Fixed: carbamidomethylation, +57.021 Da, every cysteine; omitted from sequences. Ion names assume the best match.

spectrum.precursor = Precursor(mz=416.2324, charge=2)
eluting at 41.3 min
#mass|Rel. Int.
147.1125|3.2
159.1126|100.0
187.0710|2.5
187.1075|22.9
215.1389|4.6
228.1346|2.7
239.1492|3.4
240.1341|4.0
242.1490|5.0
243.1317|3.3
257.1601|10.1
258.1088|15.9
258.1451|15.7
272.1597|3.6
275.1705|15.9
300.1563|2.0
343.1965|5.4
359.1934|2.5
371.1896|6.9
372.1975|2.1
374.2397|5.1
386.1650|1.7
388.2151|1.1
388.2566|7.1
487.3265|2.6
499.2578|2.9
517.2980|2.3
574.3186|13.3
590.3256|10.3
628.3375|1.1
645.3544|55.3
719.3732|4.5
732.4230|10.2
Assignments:
  147.1125 y1
  275.1705 y2
  388.2566 y3
  517.2980 y4
  574.3186 y5
  645.3544 y6
  187.1075 b2
  258.1451 b3
  257.1601 y2-H2O
  240.1341 b3-H2O
  159.1126 a2
  187.0710 int(GE)
  215.1389 int(EI-CO)
  228.1346 int(VAG)
  242.1490 int(IQ)
  243.1317 int(EI)
  258.1088 int(AGE)
  300.1563 int(GEI)
  371.1896 int(EIQ)
Peptide call: SVAGEIQK (99%)
Formula: C35H62N10O13
Precursor mass error: +0.6 ppm
Matched intensity: 84%
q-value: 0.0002
Protein: Microtubule-binding protein (B9G79_12885, A0A1Z3NAC3)
Organism: Bdellovibrio bacteriovorus
Residues whose order the peaks leave open: S1-V2

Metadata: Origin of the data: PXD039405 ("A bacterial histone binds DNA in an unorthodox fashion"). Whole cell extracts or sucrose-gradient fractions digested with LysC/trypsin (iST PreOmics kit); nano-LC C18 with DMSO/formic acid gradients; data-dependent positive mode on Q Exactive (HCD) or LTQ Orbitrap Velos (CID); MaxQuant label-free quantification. Sample details: organism: Bdellovibrio bacteriovorus; material: cells; extract: whole cell extract; method: Q Exactive, HCD, 120 min gradient. Proteolysis was carried out with trypsin. Fragmentation was carried out by HCD.